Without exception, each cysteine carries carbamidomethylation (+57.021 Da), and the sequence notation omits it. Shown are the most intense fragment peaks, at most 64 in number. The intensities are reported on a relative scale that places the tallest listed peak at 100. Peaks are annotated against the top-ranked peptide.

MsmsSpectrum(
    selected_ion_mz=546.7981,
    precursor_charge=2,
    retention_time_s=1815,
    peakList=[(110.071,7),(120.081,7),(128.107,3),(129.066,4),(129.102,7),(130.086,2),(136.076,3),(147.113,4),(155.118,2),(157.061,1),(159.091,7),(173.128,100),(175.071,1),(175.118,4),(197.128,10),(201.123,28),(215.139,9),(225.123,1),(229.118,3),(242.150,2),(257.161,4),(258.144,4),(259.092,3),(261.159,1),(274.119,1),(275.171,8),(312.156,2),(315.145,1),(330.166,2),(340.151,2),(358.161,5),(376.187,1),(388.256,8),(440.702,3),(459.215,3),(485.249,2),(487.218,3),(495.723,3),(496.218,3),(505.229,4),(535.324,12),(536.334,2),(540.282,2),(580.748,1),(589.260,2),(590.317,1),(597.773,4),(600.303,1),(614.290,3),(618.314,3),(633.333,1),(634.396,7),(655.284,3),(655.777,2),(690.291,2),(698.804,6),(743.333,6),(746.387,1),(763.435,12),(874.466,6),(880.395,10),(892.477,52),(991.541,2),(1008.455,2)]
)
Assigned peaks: 120.08 = imm. F | 129.10 = y1-H2O+ | 130.09 = y1-NH3+ | 147.11 = y1+ | 173.13 = a2+ | 201.12 = b2+ | 229.12 = internal VE | 242.15 = internal LQ | 257.16 = y2-H2O+ | 258.14 = y2-NH3+ | 259.09 = internal EE | 261.16 = internal FL | 275.17 = y2+ | 312.16 = b3-H2O+ | 330.17 = b3+ | 340.15 = internal VEE-H2O | 358.16 = internal VEE | 376.19 = internal EVF | 388.26 = y3+ | 505.23 = internal EEVF | 535.32 = y4+ | 634.40 = y5+ | 763.44 = y6+ | 874.47 = y7-H2O+ | 892.48 = y7+ | 991.54 = y8+
Assignment: TVEEVFLQK
Confidence: firm
Modified residues: none; Formula: C50H81N11O16; Calculated mass: 1091.5863 Da; Precursor mass error: -4.2 ppm; Intensity explained: 70%; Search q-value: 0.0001; Protein's organism: Scophthalmus maximus; Precursor neutral mass: 1091.582 Da; Residues whose order the peaks leave open: none
Likely co-fragmented peptide: EISDWQHEEFYR, charge 3, m/z 546.91; its peaks: 175.12 = y1+ | 485.25 = y3+ | 614.29 = y4+ | 743.33 = y5+ | 880.40 = y6+ | 1008.46 = y7+

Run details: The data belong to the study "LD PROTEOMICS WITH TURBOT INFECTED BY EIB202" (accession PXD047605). The sample originates from Scophthalmus maximus. Experimental condition: material: liver lipid droplets; time: 48 hours post-injection; treatment: PBS injection (control). Peptides were produced with trypsin as the protease. Precursors were fragmented using HCD; instrument: Q Exactive HF.